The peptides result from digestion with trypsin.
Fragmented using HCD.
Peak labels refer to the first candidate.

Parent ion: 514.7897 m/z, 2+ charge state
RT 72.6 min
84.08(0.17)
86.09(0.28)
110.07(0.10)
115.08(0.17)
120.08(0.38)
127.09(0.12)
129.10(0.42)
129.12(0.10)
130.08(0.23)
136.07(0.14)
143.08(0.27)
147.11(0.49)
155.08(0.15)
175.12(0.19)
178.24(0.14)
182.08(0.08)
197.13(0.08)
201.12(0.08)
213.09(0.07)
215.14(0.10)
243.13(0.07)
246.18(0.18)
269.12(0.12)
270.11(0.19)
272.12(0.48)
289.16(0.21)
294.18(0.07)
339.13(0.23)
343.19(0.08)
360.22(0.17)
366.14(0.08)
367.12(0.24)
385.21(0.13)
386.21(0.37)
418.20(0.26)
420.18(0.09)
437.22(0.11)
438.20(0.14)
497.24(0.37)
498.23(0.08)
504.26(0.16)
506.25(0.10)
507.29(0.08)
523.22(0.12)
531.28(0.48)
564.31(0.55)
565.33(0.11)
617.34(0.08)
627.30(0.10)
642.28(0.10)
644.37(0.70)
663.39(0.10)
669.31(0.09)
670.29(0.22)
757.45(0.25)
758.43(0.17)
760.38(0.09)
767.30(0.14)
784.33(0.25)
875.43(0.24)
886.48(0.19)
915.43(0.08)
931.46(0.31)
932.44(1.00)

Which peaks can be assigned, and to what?
175.12 [y(1)], 289.16 [y(2)], 418.20 [y(3)], 531.28 [y(4)], 644.37 [y(5)], 757.45 [y(6)], 886.48 [y(7)], 143.08 [b(2)], 272.12 [b(3)], 385.21 [b(4)], 115.08 [a(2)], 86.09 [imm L/I]

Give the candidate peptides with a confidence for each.
AAEILLENR
Estimated confidence: 99%